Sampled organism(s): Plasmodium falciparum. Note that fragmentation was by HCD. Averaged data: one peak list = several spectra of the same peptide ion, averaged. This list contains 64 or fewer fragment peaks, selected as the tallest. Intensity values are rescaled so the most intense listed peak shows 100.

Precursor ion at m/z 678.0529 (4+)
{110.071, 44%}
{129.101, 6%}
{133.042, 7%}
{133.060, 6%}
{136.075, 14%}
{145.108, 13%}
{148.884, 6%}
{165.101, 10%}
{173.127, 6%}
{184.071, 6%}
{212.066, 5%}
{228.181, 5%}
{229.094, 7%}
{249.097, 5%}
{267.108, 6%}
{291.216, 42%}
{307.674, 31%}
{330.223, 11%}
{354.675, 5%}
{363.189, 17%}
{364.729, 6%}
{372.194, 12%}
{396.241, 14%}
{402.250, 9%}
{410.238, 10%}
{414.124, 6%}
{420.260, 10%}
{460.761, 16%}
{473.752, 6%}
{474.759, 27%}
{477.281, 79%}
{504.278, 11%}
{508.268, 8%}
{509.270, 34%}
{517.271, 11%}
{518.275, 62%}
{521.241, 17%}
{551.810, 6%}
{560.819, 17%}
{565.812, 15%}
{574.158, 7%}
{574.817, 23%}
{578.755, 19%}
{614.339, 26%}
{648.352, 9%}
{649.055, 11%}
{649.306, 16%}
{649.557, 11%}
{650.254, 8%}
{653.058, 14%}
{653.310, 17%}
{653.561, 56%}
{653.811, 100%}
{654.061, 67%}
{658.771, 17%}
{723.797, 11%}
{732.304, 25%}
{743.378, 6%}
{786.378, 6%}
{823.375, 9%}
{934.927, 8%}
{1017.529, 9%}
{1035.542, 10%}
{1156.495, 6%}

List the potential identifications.
[iTRAQ4plex]-LK[iTRAQ4plex]EC[Carbamidomethyl]ESIFC[Carbamidomethyl]DS[Phospho]NDEHGEK[iTRAQ4plex] (99%)

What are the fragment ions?
m/z 291.216: y1
m/z 420.260: y2
m/z 477.281: y3
m/z 614.339: y4
m/z 307.674: y4++
m/z 743.378: y5
m/z 372.194: y5++
m/z 330.223: b3++
m/z 410.238: b4++
m/z 474.759: b5++
m/z 1035.542: b6
m/z 518.275: b6++
m/z 574.817: b7++
m/z 648.352: b8++
m/z 402.250: y2-H2O
m/z 363.189: y5-H2O++
m/z 521.241: y8-H3PO4++
m/z 1156.495: y9-H3PO4
m/z 578.755: y9-H3PO4++
m/z 658.771: y10-H3PO4++
m/z 732.304: y11-H3PO4++
m/z 1017.529: b6-H2O
m/z 509.270: b6-H2O++
m/z 565.812: b7-H2O++
m/z 934.927: b13-H3PO4++
m/z 653.561: p-H3PO4++++
m/z 249.097: int EH-H2O
m/z 267.108: int EH
m/z 110.071: imm(H)
m/z 133.042: imm(C(cam))
m/z 145.108: whole tag
m/z 653.811: p-H3PO4++++ isotope
m/z 654.061: p-H3PO4++++ 2nd isotope